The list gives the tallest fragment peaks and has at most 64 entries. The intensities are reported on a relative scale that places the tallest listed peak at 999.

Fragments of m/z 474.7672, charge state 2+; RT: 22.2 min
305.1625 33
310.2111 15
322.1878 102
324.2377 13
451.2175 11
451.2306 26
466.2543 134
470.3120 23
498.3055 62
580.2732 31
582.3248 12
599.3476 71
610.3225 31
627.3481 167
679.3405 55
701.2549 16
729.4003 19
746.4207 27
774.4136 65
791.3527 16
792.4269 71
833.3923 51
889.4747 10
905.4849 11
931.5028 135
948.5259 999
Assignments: 322.1878 is y2 +FR | 451.2306 is y3 +E | 580.2732 is y4 +E | 679.3405 is y5 +V | 792.4269 is y6 +L | 498.3055 is b4 | 627.3481 is b5 +E | 774.4136 is b6 +F | 305.1625 is y2-NH3 | 610.3225 is b5-NH3 | 470.3120 is a4 | 599.3476 is a5 | 746.4207 is a6 | 466.2543 is precursor-NH3^2 | 948.5259 is precursor
ID: RLVEEFR (confidence 99%)
Mods: none
Precursor mass error: +1.0 ppm
Matched intensity: 86%
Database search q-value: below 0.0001
Organism: Caulobacter vibrioides
Stretches of unproven order: none

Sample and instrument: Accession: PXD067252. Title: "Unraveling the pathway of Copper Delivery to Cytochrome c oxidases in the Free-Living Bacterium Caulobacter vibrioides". Biological source: Caulobacter vibrioides NA1000. Recorded for this sample: strain: NA1000; material: whole cells. The protease here was trypsin. Analysis was carried out on timsTOF Pro.